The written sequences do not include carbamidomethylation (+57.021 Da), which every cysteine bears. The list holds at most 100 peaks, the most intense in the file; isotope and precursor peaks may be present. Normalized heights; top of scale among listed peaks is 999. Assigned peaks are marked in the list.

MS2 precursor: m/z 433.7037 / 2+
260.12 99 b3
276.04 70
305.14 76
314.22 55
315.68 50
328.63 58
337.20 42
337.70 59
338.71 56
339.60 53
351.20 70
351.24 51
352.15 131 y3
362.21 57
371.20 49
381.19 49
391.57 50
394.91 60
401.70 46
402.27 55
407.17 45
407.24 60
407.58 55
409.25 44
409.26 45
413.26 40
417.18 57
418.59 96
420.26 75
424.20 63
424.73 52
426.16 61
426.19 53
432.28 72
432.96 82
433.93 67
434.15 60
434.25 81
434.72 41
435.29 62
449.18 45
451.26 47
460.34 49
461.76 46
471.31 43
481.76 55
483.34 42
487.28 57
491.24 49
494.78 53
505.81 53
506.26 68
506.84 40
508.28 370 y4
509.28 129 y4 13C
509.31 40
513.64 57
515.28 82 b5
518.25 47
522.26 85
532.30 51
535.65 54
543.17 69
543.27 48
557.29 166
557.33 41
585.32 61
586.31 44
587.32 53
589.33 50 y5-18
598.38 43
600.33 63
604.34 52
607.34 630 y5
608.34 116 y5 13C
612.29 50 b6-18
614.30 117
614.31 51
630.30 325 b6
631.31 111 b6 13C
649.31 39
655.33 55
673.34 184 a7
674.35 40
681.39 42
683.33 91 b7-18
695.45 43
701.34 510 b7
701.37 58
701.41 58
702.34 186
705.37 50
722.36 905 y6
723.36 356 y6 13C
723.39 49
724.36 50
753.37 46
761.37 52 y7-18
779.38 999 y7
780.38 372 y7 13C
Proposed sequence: SGDVRDAF [confident, 99%]
Molecular formula: C36H55N11O14
Calculated mass: 865.3930 Da
Precursor mass error: -0.2 ppm
Bonds covered: 7 of 7
Source protein: Annexin A6 (ANXA6, P08133)
Protein positions: 583-590
Protein's organism: Homo sapiens
Cleavage: one end was not made by the enzyme

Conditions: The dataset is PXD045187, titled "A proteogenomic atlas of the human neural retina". The sample is from Homo sapiens. Experimental condition: material: neural retina; clinical group: healthy (no visual impairment). Protease for the digest: chymotrypsin. Measurements were performed with timsTOF Pro 2 as the instrument. MS2 resolution: low (0.5 m/z tolerance).